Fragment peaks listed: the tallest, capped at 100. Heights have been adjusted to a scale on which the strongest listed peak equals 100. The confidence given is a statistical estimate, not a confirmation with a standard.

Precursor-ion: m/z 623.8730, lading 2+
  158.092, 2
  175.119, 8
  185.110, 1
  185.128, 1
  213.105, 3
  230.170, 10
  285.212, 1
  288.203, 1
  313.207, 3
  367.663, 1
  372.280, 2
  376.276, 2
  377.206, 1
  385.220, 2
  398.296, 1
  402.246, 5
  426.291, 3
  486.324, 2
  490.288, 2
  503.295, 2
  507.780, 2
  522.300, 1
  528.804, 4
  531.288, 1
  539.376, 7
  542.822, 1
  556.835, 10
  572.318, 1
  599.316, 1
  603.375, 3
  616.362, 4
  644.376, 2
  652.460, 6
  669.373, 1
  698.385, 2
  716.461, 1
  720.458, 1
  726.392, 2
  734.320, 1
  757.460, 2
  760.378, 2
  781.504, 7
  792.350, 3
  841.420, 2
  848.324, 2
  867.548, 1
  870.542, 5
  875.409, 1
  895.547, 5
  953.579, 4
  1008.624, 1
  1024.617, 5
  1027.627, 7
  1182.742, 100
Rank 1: [+229.1629]-M[+15.9949]LLIENLR
Confidence: 0.90
Molecular formula: C52[13C]4H100N13[15N]O15S
Calculated monoisotopic mass: 1245.7318 Da
Mass error: -0.3 ppm
Intensity explained: 30%
Bonds covered: 7 of 7
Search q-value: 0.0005
From protein: Integrin beta (ITGB4, A0A8C0M6I2)
Peak identities:
175.119: y1
288.203: y2
402.246: y3
531.288: y4
644.376: y5
757.460: y6
870.542: y7
377.206: b1
490.288: b2
603.375: b3
716.461: b4
158.092: y1-NH3
385.220: y3-NH3
426.291: b2-CH4SO
539.376: b3-CH4SO
652.460: b4-CH4SO
781.504: b5-CH4SO
895.547: b6-CH4SO
1008.624: b7-CH4SO
230.170: tag ion

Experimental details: Species sampled: Canis lupus familiaris. Sample details: strain: MDCK-II. The proteins were cleaved with trypsin. Instrument = Orbitrap Fusion Lumos.